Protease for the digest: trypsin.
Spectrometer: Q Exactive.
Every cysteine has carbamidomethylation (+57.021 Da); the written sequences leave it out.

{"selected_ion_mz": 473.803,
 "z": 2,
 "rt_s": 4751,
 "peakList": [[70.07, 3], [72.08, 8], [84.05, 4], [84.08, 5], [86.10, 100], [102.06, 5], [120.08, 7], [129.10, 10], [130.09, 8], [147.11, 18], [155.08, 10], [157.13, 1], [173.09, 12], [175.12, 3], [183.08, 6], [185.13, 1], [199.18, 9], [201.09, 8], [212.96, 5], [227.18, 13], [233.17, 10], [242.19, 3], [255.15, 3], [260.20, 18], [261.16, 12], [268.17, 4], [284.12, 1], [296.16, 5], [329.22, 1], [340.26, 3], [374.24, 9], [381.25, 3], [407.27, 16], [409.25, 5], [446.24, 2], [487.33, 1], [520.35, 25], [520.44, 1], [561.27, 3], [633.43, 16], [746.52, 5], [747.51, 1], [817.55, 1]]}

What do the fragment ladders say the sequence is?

The neutral mass calculated from the precursor m/z 473.803 and charge 2+ is 945.591 Da.

Series: y; read from: C-terminus; start: water plus a proton (19.018):
y1 147.11: +128.09 = K
y2 260.20: +113.09 = L/I
y3 407.27: +147.07 = F
y4 520.35: +113.08 = L/I
y5 633.43: +113.08 = L/I
y6 746.52: +113.09 = L/I
y7 817.55: +71.03 = A
From the last y ion to the intact peptide (MH+): 129.05 = E

The peptide matched here is EALLLFLK; its mass is calculated as 945.590 Da. Caveat: nothing in these steps tells L from I.

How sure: high
Fragment assignments: 84.05 imm(E-H2O), 84.08 imm(K-NH3), 86.10 imm(L/I), 102.06 a1, 120.08 imm(F), 129.10 y1-H2O, 130.09 y1-NH3, 147.11 y1, 157.13 int AL-CO, 173.09 a2, 183.08 b2-H2O, 185.13 int AL, 199.18 int LL-CO, 201.09 b2, 227.18 int LL, 233.17 int LF-CO, 242.19 y2-H2O, 260.20 y2, 261.16 int LF, 296.16 b3-H2O, 340.26 int LLL, 374.24 int LLF, 407.27 y3, 409.25 b4-H2O, 487.33 int LLLF, 520.35 y4, 633.43 y5, 746.52 y6, 817.55 y7